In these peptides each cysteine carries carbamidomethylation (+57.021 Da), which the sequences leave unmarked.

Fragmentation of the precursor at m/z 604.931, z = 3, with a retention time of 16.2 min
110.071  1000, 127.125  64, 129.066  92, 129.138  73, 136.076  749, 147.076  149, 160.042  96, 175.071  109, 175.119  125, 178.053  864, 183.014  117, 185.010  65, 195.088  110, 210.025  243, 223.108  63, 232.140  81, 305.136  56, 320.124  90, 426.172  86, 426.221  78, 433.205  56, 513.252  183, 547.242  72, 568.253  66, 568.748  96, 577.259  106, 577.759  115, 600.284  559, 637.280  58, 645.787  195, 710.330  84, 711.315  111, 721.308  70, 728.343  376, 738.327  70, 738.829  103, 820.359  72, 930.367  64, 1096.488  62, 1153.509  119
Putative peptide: SSYGQHGSGSHQSSGHGR
Est. probability: 0.99
Close rivals: none
PTMs: none; Elemental formula: C71H105N29O28; Bonds covered: 12 of 17; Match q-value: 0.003; Protein: Hornerin (HRNR, Q86YZ3); Species: Homo sapiens; Neutral mass: 1811.771 Da; Order taken from the database: G4-Q5, S8-S10, G15-H16
Labelled peaks:
| m/z | ion |
|---|---|
| 110.071 | imm(H) |
| 136.076 | imm(Y) |
| 600.284 | y6 |
| 728.343 | y7 |
| 645.787 | y13^2 |
| 513.252 | y5 |
| 147.076 | a2 |
| 175.119 | y1 |
| 1153.509 | y12 |
| 577.759 | y12^2 iso1 |
| 711.315 | y7-NH3 |
| 195.088 | internal HG |
| 175.071 | b2 |
| 577.259 | y12^2 |
| 738.829 | y15^2 iso1 |
| 568.748 | y12-NH3^2 |
| 320.124 | b3-H2O |
| 710.330 | y7-H2O |
| 232.140 | y2 |
| 426.221 | y4 |
| 738.327 | y15^2 |
| 568.253 | y12-H2O^2 |
| 930.367 | b10-H2O |
| 1096.488 | y11 |
| 637.280 | y13-NH3^2 |
| 433.205 | y8^2 |

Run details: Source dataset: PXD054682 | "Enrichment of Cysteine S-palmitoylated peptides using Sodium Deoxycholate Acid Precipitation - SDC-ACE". Species listed for the study: Acyrthosiphon pisum and Mus musculus. Recorded for this sample: material: tissue membrane protein fraction (pooled TMT mix of six tissues); tmt channels: kidney, heart, brain, liver, brown adipose tissue, white adipose tissue (2 replicates each), tissue mixture; extract: SDC-ACE enriched de-palmitoylated peptides; method: TMTpro labelling, high pH RP fractionation, Orbitrap Exploris 480, HCD; fraction: high pH fraction 01. Proteins were digested with trypsin. The spectra were recorded with HCD fragmentation.